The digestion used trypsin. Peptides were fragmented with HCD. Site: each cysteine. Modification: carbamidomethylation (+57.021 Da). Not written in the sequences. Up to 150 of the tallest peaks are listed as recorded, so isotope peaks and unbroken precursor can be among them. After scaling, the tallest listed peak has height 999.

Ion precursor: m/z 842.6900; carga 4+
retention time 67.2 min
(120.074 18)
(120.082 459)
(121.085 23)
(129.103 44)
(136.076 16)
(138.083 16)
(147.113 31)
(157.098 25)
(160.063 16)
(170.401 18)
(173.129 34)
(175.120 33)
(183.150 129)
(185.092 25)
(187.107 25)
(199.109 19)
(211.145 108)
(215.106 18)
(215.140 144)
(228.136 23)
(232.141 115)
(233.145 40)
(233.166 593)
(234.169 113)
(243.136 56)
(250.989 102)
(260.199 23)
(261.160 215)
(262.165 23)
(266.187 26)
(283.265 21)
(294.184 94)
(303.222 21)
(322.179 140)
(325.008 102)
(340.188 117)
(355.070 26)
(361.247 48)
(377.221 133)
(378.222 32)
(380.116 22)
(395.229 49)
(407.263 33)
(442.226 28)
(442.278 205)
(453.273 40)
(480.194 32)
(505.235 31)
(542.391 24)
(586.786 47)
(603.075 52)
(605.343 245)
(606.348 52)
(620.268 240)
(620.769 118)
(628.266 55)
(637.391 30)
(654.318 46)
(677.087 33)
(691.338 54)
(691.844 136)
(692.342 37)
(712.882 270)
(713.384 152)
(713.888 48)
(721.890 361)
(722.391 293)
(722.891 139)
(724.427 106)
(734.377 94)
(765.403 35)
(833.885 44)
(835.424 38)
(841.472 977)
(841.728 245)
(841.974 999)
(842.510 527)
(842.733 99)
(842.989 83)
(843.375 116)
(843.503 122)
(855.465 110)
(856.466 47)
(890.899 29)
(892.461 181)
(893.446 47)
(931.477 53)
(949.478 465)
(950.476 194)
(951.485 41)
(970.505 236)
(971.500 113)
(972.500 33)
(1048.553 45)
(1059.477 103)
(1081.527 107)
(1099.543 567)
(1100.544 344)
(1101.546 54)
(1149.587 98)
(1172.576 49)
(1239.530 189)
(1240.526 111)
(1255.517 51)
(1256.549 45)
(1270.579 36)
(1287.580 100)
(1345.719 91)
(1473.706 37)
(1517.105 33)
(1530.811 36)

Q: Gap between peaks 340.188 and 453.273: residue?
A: The distance between the peaks is 113.085, which fits the residue mass of leucine or isoleucine (L/I), 113.084.

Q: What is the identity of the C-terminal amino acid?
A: R = arginine.

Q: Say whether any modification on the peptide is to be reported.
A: No modifications to list.

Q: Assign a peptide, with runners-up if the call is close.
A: EIPLPGPSSLDSFGNLDVSPPVTVGGTEYPLGR (0.99)

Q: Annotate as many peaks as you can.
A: 120.082 (F immonium) | 121.085 (F immonium M+1) | 129.103 (internal VG-CO) | 136.076 (Y immonium) | 157.098 (internal VG) | 175.120 (y1+) | 183.150 (internal IP-CO) | 185.092 (internal PS) | 187.107 (internal VS) | 211.145 (internal IP) | 215.106 (internal DV) | 215.140 (a2+) | 228.136 (internal NL) | 232.141 (y2+) | 233.145 (y2+ M+1) | 243.136 (b2+) | 294.184 (internal PPV) | 322.179 (b3-H2O+) | 340.188 (b3+) | 395.229 (internal PPVT) | 442.278 (y4+) | 453.273 (b4+) | 605.343 (y5+) | 606.348 (y5+ M+1) | 712.882 (y14-H2O++) | 713.384 (y14-H2O++ M+1) | 713.888 (y14-H2O++ M+2) | 721.890 (y14++) | 722.391 (y14++ M+1) | 722.891 (y14++ M+2) | 734.377 (y6+) | 765.403 (y15++) | 835.424 (y7+) | 892.461 (y8+) | 931.477 (y9-H2O+) | 949.478 (y9+) | 950.476 (y9+ M+1) | 951.485 (y9+ M+2) | 1048.553 (y10+) | 1149.587 (y11+) | 1345.719 (y13+)

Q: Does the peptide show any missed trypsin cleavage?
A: Zero.

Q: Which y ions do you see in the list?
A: y1, y2, y4, y5, y6, y7, y8, y9, y10, y11, y13, y14 and y15.

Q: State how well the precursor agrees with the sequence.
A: m/z (calc) = 842.6819; error = +9.7 ppm.